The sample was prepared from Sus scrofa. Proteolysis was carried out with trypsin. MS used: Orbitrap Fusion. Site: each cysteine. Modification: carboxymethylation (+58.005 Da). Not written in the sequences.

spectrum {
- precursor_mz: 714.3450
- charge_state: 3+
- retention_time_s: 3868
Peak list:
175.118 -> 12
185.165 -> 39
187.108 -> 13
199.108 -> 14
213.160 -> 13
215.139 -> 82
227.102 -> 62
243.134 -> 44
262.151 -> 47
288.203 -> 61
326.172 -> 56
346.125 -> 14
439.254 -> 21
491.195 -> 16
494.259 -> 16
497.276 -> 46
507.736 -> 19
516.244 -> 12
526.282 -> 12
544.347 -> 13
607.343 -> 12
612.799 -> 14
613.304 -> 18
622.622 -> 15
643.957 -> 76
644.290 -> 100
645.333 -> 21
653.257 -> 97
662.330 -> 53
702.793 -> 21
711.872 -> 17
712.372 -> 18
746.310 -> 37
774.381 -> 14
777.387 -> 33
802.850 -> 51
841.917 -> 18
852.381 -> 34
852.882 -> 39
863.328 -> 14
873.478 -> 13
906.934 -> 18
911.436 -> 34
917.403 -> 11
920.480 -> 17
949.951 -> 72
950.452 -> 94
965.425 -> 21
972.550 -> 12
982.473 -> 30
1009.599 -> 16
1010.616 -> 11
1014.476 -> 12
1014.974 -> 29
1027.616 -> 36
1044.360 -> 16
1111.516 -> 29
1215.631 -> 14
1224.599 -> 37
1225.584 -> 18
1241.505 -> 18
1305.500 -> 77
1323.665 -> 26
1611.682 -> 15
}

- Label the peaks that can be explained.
  y1 175.12 | a2 215.14 | b2 243.13 | y2 288.20 | internal-ESE 346.13 | y11^2 612.80 | y11^2 13C 613.30 | y6 645.33 | y13^2 711.87 | y13^2 13C 712.37 | y7 774.38 | y14^2 777.39 | y15^2 841.92 | y8 911.44 | y17^2 949.95 | y17^2 13C 950.45 | y9 982.47 | y18^2 1014.48 | y10 1111.52 | y11 1224.60 | y12 1323.67

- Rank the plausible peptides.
  LESEEMVVLEAHEGQGDIR
Confidence: 99%

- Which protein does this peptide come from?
  Complement C3 (C3, P01025), residues 36 to 54; the same sequence is also encoded elsewhere (other genes: 2).

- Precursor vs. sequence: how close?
  The calculated m/z equals 714.3442; accordingly, the error equals +1.2 ppm.

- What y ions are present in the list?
  y1, y2, y6, y7, y8, y9, y10, y11, y12, y13, y14, y15, y17 and y18.